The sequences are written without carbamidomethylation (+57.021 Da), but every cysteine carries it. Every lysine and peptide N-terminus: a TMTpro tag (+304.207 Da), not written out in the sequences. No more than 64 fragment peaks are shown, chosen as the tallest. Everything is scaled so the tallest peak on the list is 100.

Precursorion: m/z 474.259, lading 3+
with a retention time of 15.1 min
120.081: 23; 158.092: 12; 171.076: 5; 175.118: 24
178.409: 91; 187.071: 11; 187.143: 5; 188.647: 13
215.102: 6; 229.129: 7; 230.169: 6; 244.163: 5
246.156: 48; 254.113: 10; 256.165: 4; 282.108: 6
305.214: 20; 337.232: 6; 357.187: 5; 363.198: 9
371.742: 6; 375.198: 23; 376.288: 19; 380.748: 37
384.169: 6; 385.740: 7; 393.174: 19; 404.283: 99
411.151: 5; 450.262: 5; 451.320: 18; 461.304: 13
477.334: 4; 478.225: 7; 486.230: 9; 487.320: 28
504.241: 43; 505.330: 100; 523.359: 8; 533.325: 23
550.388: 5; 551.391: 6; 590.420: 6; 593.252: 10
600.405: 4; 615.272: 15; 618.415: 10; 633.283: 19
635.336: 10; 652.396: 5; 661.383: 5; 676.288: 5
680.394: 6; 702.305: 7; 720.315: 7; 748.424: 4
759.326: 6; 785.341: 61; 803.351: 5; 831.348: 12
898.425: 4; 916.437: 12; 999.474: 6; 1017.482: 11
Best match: VTLT[-18.0106]SEEEAR
Conf.: favoured
Other possibilities: VTLTS[-18.0106]EEEAR (outside chance)
The site of the modification is ambiguous.
Protein: L-lactate dehydrogenase A chain (LDHA, P00338) | Species: Homo sapiens
Labelled peaks (top candidate):
158.092,y1-NH3
171.076,internal T[-18.0106]S
175.118,y1
229.129,y2-NH3
246.156,y2
305.214,whole tag
357.187,y3-H2O
375.198,y3
376.288,a1
393.174,y7-H2O++
404.283,b1
477.334,a2
486.230,y4-H2O
487.320,b2-H2O
504.241,y4
505.330,b2
590.420,a3
600.405,b3-H2O
615.272,y5-H2O
618.415,b3
633.283,y5
702.305,y6-H2O
720.315,y6
785.341,y7-H2O
803.351,y7
898.425,y8-H2O
916.437,y8
999.474,y9-H2O
1017.482,y9

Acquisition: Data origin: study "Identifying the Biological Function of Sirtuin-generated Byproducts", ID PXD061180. The material is from Homo sapiens. Sample details: strain: HCT116; material: cell lysate; extract: soluble fraction after 48-58 °C heat gradient; multiplexed treatments: water control, O-acetyl-ADP-ribose, ADP-ribose, nicotinamide, NAD, AMP (1 mM each). Proteins were proteolysed with trypsin. The instrument in this experiment was Orbitrap Fusion Lumos; ions were fragmented by HCD.